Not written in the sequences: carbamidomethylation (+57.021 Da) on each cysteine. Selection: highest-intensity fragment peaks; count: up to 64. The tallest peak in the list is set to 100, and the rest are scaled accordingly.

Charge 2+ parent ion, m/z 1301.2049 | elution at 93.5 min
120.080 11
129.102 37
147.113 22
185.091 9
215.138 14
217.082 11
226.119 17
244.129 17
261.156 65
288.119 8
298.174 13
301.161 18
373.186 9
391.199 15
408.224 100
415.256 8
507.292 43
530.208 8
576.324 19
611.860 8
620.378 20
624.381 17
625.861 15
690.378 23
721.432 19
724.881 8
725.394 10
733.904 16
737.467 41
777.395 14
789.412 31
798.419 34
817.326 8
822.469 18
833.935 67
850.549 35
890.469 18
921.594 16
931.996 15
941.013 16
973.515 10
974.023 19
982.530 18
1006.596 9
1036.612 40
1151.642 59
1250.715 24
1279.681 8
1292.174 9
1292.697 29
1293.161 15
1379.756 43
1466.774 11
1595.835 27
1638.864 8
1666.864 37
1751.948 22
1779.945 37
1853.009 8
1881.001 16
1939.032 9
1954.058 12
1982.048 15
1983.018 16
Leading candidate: SGRPLLIIADDVESEALTTLVFNK (confidence 99%)
Elemental formula: C116H193N29O38 | Theoretical neutral mass: 2600.4061 Da | Precursor error: -4.2 ppm | Bonds covered: 19 of 23 | Observed mass: 2600.395 Da | Stretches of unproven order: S1-R3, P4-L6
Labelled peaks:
147.113 → y1
261.156 → y2
408.224 → y3
507.292 → y4
620.378 → y5
721.432 → y6
822.469 → y7
1006.596 → y9
301.161 → b3
624.381 → b6
737.467 → b7
850.549 → b8
921.594 → b9
1036.612 → b10
1151.642 → b11
1250.715 → b12
625.861 → b12 2+
1379.756 → b13
690.378 → b13 2+
1466.774 → b14
733.904 → b14 2+
1595.835 → b15
798.419 → b15 2+
1666.864 → b16
833.935 → b16 2+
1779.945 → b17
890.469 → b17 2+
1881.001 → b18
941.013 → b18 2+
1982.048 → b19
129.102 → y1-H2O
244.129 → y2-NH3
391.199 → y3-NH3
724.881 → b14-H2O 2+
725.394 → b14-NH3 2+
789.412 → b15-H2O 2+
931.996 → b18-H2O 2+
982.530 → b19-H2O 2+
1638.864 → a16
1751.948 → a17
1853.009 → a18
1954.058 → a19
1292.697 → precursor-NH3 2+
215.138 → internal-LT
217.082 → internal-ES
288.119 → internal-SEA
415.256 → internal-TTLV
120.080 → imm(F)

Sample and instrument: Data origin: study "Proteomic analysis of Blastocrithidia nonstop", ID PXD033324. Proteomic analysis of the trypanosomatid Blastocrithidia nonstop (strain p57), which uses an unusual genetic code, was carried out to confirm that in-frame stop codons are translated. there are no comparison groups. The sample: organism: Blastocrithidia nonstop; strain: p57; material: cells; extract: tryptic peptides (FASP). Digest: trypsin. Measured on LTQ Orbitrap Elite (HCD).